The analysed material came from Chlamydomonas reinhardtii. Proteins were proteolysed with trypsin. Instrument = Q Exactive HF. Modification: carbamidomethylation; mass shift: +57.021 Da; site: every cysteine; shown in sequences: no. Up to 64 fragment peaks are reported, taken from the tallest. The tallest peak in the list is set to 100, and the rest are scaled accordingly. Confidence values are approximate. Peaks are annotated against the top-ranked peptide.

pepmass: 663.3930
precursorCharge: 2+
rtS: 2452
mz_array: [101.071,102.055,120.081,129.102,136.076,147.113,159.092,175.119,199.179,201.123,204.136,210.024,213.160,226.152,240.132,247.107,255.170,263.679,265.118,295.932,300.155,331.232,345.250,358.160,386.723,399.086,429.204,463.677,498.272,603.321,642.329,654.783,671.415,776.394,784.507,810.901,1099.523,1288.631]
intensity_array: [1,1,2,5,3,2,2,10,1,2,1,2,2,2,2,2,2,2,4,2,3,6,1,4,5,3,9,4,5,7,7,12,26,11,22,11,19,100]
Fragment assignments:
102.055: Imm-E
175.119: y(1)
300.155: b(3)
358.160: int LDE
429.204: b(4)
671.415: y(6)
784.507: y(7)
Peptide: ALDELIGTKLPR
Confidence: fairly confident
Competing matches: n/a
Modifications: none; Calculated monoisotopic mass: 1324.7715 Da; Share of listed intensity explained: 25%; Measured neutral mass: 1324.771 Da